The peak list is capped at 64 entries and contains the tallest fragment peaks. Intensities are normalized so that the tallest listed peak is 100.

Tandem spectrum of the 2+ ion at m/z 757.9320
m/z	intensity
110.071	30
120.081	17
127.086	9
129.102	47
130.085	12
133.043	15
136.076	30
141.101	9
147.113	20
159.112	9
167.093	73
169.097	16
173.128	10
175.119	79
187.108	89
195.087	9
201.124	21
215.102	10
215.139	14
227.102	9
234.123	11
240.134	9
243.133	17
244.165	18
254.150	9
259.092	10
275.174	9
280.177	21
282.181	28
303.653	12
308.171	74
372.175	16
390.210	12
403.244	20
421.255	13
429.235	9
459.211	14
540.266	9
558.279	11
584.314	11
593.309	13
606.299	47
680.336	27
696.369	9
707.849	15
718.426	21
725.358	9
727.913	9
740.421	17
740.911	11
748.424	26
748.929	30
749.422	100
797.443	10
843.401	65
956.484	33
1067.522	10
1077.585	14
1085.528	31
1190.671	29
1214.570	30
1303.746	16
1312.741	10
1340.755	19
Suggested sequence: H[Carbamidomethyl]LLYGRPAVLYR
Confidence: 0.60
Close rivals: [Carbamidomethyl]-HLLYGRPAVLYR (confidence 0.30)
Localization is not certain.
Organism: Homo sapiens; Observed mass: 1513.849 Da
Ion assignments (best match): y1 175.119 | y6 718.426 | b2 308.171 | b3 421.255 | b4 584.314 | b6 797.443 | b11 1340.755 | y9-NH3 1077.585 | y10-NH3 1190.671 | y11-NH3 1303.746 | b3-H2O 403.244 | a1 167.093 | a2 280.177 | p-H2O^2 748.929 | p-NH3^2 749.422 | internal PA-CO 141.101 | internal PA 169.097 | immonium H 110.071 | immonium Y 136.076

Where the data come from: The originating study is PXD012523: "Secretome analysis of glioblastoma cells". The sample material stems from Homo sapiens. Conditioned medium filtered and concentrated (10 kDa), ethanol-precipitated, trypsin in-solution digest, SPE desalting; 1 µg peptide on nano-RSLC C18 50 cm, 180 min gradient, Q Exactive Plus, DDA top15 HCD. Cleavage enzyme: trypsin. Which fragmentation method? HCD.